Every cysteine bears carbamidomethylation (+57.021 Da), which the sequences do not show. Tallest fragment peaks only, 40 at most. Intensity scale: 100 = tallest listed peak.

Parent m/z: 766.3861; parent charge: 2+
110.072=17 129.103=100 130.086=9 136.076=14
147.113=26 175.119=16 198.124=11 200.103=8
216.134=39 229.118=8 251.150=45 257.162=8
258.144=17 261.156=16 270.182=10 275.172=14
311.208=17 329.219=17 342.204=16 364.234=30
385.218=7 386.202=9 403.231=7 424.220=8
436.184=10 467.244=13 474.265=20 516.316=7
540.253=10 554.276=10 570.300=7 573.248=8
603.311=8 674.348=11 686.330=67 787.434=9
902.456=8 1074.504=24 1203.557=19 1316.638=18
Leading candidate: SKLEGDDLAEAQQK
Reliability: near certain
Modifications: none | Formula: C63H106N18O26 | Theoretical neutral mass: 1530.7526 Da | Error: +3.3 ppm | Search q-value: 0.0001 | Precursor neutral mass: 1530.758 Da | Order not shown by the fragments: S1-K2, G5-D6
Matched peaks: 129.103 is y(1)-H2O, 130.086 is y(1)-NH3, 147.113 is y(1), 198.124 is b(2)-H2O, 200.103 is internal AQ, 216.134 is b(2), 229.118 is internal DL, 257.162 is y(2)-H2O, 258.144 is y(2)-NH3, 275.172 is y(2), 311.208 is b(3)-H2O, 329.219 is b(3), 385.218 is y(7)-H2O++, 386.202 is y(3)-NH3, 403.231 is y(3), 474.265 is y(4), 603.311 is y(5), 674.348 is y(6), 787.434 is y(7), 902.456 is y(8), 1074.504 is y(10), 1203.557 is y(11), 1316.638 is y(12)

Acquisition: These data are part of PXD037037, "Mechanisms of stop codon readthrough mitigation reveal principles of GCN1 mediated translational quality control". Species in the dataset: Caenorhabditis elegans and Homo sapiens. Protein digestion was performed with trypsin. Acquisition details: instrument Q Exactive HF, fragmentation HCD.